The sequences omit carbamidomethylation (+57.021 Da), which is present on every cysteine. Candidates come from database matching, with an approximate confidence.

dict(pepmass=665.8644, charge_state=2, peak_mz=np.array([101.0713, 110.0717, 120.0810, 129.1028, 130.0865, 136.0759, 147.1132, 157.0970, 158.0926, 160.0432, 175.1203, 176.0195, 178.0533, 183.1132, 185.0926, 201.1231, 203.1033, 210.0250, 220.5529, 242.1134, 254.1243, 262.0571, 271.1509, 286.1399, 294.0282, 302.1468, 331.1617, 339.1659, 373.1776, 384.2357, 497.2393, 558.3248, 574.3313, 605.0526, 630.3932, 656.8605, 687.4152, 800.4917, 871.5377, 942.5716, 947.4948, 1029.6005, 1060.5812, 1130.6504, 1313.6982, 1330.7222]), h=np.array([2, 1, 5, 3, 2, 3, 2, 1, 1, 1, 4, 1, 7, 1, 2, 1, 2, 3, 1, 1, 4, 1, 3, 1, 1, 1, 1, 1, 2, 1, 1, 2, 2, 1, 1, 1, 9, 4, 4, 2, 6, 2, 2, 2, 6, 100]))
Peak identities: y1 175.1203, y6 574.3313, y9 947.4948, y10 1060.5812, b2 271.1509, b3 384.2357, y1-NH3 158.0926, y3-NH3 302.1468, b2-NH3 254.1243, precursor-H2O(2+) 656.8605, precursor 1330.7222, immonium F 120.0810
Possible peptides:
1. NRLPFEAIASGR	45%
2. NRLPFEALASGR	45%
Mass alone cannot separate the I and L versions.

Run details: The peptides come from proteins digested with trypsin. The mass spectrometer used for acquisition was Orbitrap Fusion. Fragments with a clear isotope pattern were recalculated as singly charged ions.